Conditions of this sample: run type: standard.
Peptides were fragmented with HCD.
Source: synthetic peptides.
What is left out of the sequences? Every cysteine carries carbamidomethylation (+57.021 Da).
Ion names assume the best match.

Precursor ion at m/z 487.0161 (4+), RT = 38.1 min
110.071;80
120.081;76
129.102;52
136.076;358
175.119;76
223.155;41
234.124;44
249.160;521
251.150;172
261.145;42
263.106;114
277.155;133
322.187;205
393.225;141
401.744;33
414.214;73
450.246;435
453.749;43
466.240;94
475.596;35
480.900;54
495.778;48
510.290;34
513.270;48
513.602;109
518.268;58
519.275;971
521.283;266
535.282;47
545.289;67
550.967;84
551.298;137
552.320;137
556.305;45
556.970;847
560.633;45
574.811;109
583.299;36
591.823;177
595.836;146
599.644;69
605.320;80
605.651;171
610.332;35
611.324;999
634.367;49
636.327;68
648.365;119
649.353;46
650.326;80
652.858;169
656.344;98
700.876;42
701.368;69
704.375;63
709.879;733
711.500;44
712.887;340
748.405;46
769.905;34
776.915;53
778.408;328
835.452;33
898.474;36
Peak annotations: immonium H 110.071 | immonium F 120.081 | immonium Y 136.076 | y1 175.119 | int(LH-CO) 223.155 | a2 249.160 | int(LH) 251.150 | y5++ 261.145 | b2 277.155 | y2 322.187 | y3 393.225 | int(YLH) 414.214 | y4 450.246 | b12+++ 475.596 | y9++ 495.778 | y14+++ 519.275 | y5 521.283 | y10++ 552.320 | b9++ 556.305 | y15+++ 556.970 | b10++ 591.823 | y11++ 595.836 | y16+++ 611.324 | b11++ 648.365 | y6 650.326 | y12++ 652.858 | y13-H2O++ 700.876 | y13-NH3++ 701.368 | b12-NH3++ 704.375 | y13++ 709.879 | b12++ 712.887 | b13++ 748.405 | b14++ 776.915 | y14++ 778.408
Proposed peptide: LYLHNNSLRALEAGAFR (prob. 99%)
PTMs: none
Monoisotopic mass: 1944.0330 Da
Intensity explained: 80%
Cleavages seen: 16 of 16
Residues whose order the peaks leave open: none